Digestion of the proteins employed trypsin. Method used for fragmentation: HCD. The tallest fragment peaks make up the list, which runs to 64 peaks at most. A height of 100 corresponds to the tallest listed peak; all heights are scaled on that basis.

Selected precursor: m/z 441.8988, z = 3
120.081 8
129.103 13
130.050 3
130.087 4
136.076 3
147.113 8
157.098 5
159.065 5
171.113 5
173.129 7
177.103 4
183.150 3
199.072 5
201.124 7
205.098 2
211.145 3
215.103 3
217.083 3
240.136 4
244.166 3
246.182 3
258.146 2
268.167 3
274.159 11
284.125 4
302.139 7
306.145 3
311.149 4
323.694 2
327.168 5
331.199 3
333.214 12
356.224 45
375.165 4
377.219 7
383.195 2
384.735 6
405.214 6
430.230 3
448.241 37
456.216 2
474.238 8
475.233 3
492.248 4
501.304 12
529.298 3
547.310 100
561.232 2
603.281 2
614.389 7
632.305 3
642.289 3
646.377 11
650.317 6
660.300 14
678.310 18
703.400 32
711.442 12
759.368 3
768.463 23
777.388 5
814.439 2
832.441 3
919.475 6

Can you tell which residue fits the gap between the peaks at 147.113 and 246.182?
The match is valine (V): gap 99.069, residue mass 99.068.

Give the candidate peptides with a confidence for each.
VTGFSEGVVDSVK (0.99)

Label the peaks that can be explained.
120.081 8 imm. F
129.103 13 y1-H2O
130.050 3 ?
130.087 4 y1-NH3
136.076 3 ?
147.113 8 y1
157.098 5 GV internal
159.065 5 ?
171.113 5 ?
173.129 7 a2
177.103 4 GF-CO internal
183.150 3 ?
199.072 5 SE-H2O internal
201.124 7 b2
205.098 2 GF internal
211.145 3 ?
215.103 3 VD internal
217.083 3 SE internal
240.136 4 b3-H2O
244.166 3 ?
246.182 3 y2
258.146 2 b3
268.167 3 ?
274.159 11 y5²⁺
284.125 4 ?
302.139 7 ?
306.145 3 TGF internal
311.149 4 ?
323.694 2 y6²⁺
327.168 5 ?
331.199 3 ?
333.214 12 y3
356.224 45 ?
375.165 4 ?
377.219 7 a4
383.195 2 ?
384.735 6 ?
405.214 6 b4
430.230 3 y4-H2O
448.241 37 y4
456.216 2 ?
474.238 8 b5-H2O
475.233 3 ?
492.248 4 b5
501.304 12 ?
529.298 3 y5-H2O
547.310 100 y5
561.232 2 ?
603.281 2 b6-H2O
614.389 7 ?
632.305 3 ?
642.289 3 ?
646.377 11 y6
650.317 6 a7
660.300 14 b7-H2O
678.310 18 b7
703.400 32 y7
711.442 12 ?
759.368 3 b8-H2O
768.463 23 ?
777.388 5 ?
814.439 2 y8-H2O
832.441 3 y8
919.475 6 y9

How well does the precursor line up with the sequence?
Expected m/z 441.8979; deviation +2.1 ppm.

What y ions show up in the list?
y1, y2, y3, y4, y5, y6, y7, y8 and y9.